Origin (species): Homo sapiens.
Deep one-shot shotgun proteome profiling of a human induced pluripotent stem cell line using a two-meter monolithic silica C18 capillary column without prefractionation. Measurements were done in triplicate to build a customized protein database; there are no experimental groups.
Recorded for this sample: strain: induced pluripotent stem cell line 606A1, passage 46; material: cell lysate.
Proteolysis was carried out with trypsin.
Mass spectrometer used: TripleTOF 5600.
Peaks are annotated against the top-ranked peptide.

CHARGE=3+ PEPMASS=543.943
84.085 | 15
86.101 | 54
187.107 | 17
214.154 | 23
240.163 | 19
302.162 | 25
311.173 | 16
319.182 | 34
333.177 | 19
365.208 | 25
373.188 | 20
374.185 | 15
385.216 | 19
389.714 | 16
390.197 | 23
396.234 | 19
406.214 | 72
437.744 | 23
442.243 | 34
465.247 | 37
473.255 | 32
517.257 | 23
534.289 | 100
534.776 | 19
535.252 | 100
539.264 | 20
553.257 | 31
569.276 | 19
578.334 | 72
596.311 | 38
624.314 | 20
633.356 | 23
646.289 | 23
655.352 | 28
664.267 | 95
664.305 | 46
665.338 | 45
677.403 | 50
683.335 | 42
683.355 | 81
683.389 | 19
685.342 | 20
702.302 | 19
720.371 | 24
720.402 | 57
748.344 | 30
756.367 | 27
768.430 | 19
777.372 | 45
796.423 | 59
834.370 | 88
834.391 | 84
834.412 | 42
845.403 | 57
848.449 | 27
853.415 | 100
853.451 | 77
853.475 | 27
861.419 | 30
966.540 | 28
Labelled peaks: 535.252 is y5, 777.372 is y7, 834.391 is y8, 385.216 is b3, 442.243 is b4, 596.311 is b6, 683.355 is b7, 796.423 is b8, 853.451 is b9, 966.540 is b10, 646.289 is y6-H2O, 465.247 is y9-H2O(2+), 665.338 is b7-H2O, 333.177 is b7-H2O(2+), 389.714 is b8-H2O(2+), 655.352 is a7, 768.430 is a8
Best match: RVEGPGSLGLEESGSR
Estimated confidence: near certain
Intensity explained: 33%
Bond coverage: 8 of 15